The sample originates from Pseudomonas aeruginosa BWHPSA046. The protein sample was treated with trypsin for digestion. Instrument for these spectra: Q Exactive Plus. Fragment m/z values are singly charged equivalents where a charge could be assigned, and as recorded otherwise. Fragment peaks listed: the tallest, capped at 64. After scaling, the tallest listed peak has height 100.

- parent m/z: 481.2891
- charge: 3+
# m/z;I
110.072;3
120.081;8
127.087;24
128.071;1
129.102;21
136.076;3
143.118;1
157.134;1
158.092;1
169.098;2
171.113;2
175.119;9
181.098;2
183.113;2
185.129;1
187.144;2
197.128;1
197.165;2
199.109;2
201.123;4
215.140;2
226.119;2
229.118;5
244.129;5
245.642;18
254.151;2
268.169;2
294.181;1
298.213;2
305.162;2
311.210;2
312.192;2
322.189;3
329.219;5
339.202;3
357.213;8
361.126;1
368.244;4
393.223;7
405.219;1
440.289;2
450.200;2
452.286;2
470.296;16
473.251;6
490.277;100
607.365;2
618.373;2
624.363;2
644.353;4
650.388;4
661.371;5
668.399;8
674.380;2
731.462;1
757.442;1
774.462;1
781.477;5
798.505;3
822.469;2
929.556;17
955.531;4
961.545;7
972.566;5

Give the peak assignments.
| m/z | ion |
|---|---|
| 120.081 | imm. F |
| 158.092 | y1-NH3 |
| 169.098 | PA internal |
| 171.113 | PT-CO internal |
| 175.119 | y1 |
| 181.098 | PT-H2O internal |
| 187.144 | TL-CO internal |
| 197.128 | TL-H2O internal |
| 199.109 | PT internal |
| 201.123 | a2 |
| 215.140 | TL internal |
| 229.118 | b2 |
| 244.129 | DK internal |
| 245.642 | y4 2+ |
| 294.181 | IPT-H2O internal |
| 305.162 | y2-NH3 |
| 312.192 | IPT internal |
| 322.189 | y2 |
| 329.219 | a3 |
| 339.202 | b3-H2O |
| 357.213 | b3 |
| 393.223 | y3 |
| 440.289 | KIPT internal |
| 452.286 | b4-H2O |
| 470.296 | b4 |
| 473.251 | y4-NH3 |
| 490.277 | y4 |
| 644.353 | y5-NH3 |
| 650.388 | b6-H2O |
| 661.371 | y5 |
| 668.399 | b6 |
| 757.442 | y6-NH3 |
| 774.462 | y6 |
| 781.477 | b7 |
| 955.531 | y8-NH3 |
| 972.566 | y8 |

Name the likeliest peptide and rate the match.
LDKIPTLK[Carbamyl]PAFR
ID confidence: strong

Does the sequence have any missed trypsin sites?
1 (after K3).

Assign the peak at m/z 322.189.
The peak at m/z 322.189 comes from y2, that is, the last 2 residues (FR), charge 1+.

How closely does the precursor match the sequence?
Theoretical m/z 481.2890; mass error +0.1 ppm.